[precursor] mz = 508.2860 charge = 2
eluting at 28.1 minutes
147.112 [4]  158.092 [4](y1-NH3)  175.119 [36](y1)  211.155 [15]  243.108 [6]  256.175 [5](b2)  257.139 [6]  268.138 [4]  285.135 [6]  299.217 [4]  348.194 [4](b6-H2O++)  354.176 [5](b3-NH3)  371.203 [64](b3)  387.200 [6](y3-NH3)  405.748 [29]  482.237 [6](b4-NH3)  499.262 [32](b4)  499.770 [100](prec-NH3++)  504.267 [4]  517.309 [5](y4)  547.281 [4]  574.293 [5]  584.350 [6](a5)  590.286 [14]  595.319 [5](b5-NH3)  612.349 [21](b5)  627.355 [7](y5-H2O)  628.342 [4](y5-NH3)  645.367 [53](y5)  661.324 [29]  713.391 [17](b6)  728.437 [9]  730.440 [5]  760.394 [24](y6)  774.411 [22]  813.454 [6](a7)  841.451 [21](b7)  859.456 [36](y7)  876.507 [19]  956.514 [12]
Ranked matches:
1. RVDQITQR (high, 99%)
Modified residues: none | Elemental formula: C41H74N16O14 | Mass error: +0.4 ppm | Bond coverage: 7 of 7 | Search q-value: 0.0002 | Observed mass: 1014.557 Da

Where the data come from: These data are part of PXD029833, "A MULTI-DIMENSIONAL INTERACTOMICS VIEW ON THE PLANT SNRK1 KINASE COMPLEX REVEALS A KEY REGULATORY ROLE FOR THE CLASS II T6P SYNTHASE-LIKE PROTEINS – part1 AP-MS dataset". Sample organism: Arabidopsis thaliana. Enzyme used for proteolysis: trypsin.